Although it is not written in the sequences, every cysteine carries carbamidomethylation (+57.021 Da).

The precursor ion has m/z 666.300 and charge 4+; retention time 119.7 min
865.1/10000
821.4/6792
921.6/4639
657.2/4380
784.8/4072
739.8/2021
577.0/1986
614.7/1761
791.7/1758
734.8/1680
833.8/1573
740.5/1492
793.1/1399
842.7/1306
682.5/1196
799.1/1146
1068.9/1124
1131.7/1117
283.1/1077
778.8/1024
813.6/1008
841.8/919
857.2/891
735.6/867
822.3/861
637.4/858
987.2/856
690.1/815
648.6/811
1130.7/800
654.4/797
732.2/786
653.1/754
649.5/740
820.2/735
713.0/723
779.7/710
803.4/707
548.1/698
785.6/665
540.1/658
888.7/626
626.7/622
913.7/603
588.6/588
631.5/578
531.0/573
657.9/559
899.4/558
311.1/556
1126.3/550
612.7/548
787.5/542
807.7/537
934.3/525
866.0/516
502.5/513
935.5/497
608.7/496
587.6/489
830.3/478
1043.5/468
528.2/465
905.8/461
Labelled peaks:
y11^2+: 682.5
y12^2+: 739.8
y14^2+: 865.1
y14^3+: 577.0
y15^2+: 921.6
y15^3+: 614.7
y16^2+: 987.2
y17^2+: 1068.9
y19^3+: 784.8
y20^3+: 833.8
b2: 311.1
b5: 690.1
b7: 934.3
b19^3+: 799.1
b6-H2O: 803.4
b18-H2O^2+: 1131.7
a2: 283.1
y13^2+ or b6: 821.4
Sequence: YFTDYMLSYDYDADK(+8)GWHDLK(+8)
Est. probability: 99%
Matched intensity: 52%; Bonds covered: 9 of 20; Organism: Staphylococcus aureus

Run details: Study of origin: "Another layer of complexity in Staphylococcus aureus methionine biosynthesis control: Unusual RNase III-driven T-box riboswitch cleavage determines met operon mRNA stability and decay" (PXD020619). The sample derives from Staphylococcus aureus subsp. aureus str. Newman. The protein sample was treated with trypsin for digestion. Fragmentation by CID. Fragment masses are of low resolution, good to about 0.5 m/z.